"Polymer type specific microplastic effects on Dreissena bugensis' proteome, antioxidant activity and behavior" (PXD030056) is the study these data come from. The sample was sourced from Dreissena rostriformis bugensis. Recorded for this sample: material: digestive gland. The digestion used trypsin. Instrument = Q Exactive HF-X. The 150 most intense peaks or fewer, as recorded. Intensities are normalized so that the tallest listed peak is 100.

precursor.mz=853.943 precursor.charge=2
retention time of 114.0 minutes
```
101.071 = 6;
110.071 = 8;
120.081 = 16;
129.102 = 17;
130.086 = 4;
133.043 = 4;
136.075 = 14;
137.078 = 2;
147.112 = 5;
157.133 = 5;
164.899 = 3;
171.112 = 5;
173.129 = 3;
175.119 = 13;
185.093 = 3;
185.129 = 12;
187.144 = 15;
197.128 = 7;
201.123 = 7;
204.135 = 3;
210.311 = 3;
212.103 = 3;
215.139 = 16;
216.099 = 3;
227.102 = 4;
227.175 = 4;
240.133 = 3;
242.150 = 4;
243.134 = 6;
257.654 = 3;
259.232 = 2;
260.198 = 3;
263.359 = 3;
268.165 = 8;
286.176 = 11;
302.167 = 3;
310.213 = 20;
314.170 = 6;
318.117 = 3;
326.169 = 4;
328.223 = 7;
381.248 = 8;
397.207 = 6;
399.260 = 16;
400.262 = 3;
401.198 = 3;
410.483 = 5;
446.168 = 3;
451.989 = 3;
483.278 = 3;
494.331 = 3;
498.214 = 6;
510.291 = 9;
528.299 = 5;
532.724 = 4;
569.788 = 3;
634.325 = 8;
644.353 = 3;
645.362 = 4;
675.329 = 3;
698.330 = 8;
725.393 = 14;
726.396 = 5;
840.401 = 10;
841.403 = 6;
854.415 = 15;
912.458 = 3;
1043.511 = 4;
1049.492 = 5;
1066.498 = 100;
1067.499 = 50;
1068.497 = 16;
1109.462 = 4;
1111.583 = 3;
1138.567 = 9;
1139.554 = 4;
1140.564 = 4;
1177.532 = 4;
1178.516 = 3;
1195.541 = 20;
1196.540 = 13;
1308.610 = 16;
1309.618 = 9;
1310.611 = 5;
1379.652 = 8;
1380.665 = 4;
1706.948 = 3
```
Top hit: LTIALEPEAASIYC[Carbamidomethyl]R
Posterior probability: 98%
PTMs: carbamidomethylation on C14 | Formula: C75H123N19O24S | Calculated mass: 1705.8709 Da | Share of listed intensity explained: 62% | Bond coverage: 9 of 14 | Order not shown by the fragments: L1-T2, P7-E8, S11-I12, Y13-C14
Interpreted peaks: 133.043: imm C(cam), 136.075: imm Y, 137.078: imm Y 13C, 157.133: IA-CO internal, 173.129: SI-CO internal, 175.119: y1, 185.129: IA internal, 187.144: a2, 197.128: b2-H2O, 201.123: SI internal, 215.139: b2, 227.102: EP internal, 243.134: LE internal, 268.165: TIA-H2O internal, 286.176: TIA internal, 310.213: b3-H2O, 314.170: ALE internal, 328.223: b3, 381.248: b4-H2O, 399.260: b4, 400.262: b4 13C, 494.331: b5-H2O, 498.214: y3, 698.330: y5, 840.401: y7, 841.403: y7 13C, 1066.498: y9, 1067.499: y9 13C, 1068.497: y9 13C2, 1177.532: y10-H2O, 1178.516: y10-NH3, 1195.541: y10, 1196.540: y10 13C, 1379.652: y12, 1380.665: y12 13C